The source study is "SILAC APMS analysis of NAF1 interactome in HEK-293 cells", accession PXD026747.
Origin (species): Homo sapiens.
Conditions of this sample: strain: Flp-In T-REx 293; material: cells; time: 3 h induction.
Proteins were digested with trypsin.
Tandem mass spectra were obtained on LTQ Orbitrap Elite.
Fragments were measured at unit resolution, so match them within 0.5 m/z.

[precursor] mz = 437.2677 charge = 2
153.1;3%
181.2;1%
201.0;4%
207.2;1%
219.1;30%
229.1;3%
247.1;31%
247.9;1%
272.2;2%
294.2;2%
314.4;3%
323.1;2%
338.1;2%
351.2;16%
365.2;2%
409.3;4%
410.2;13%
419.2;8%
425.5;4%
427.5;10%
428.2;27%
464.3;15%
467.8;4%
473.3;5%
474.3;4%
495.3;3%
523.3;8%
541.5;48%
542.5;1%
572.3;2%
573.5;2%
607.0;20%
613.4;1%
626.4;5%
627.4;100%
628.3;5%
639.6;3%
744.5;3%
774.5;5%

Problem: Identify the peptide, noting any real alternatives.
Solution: VFYIGLR(+6.02)
Posterior probability: 0.99

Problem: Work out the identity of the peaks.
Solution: 181.2 (y1), 219.1 (a2), 229.1 (b2-H2O), 247.1 (b2), 294.2 (y2), 314.4 (y5^2+), 351.2 (y3), 410.2 (b3), 428.2 (prec-H2O^2+), 464.3 (y4), 495.3 (a4), 523.3 (b4), 627.4 (y5), 628.3 (y5 isotope), 774.5 (y6)